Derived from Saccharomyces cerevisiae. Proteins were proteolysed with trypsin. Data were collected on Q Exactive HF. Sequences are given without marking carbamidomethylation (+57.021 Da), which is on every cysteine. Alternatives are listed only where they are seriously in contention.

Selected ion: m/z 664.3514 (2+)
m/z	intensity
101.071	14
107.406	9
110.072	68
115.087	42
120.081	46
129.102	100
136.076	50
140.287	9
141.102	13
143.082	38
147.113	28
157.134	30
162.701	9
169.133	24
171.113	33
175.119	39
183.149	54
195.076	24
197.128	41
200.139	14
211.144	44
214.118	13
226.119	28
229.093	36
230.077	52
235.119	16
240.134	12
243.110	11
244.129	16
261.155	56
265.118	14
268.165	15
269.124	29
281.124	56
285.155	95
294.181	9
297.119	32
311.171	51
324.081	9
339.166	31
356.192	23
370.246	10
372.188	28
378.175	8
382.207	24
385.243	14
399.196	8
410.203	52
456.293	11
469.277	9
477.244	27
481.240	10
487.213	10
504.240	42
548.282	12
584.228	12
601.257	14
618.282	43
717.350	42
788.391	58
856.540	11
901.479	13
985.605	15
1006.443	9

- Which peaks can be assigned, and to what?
  115.087 a2; 129.102 y1-H2O; 143.082 b2; 147.113 y1; 244.129 y2-NH3; 261.155 y2; 285.155 internal LGN; 356.192 internal ALGN; 372.188 y3-H2O; 399.196 internal AVNN; 410.203 b5-NH3; 487.213 y4-NH3; 504.240 y4; 601.257 y5-NH3; 618.282 y5; 717.350 y6; 788.391 y7; 901.479 y8

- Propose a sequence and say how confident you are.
  1) AALGNLAVNNENK, confident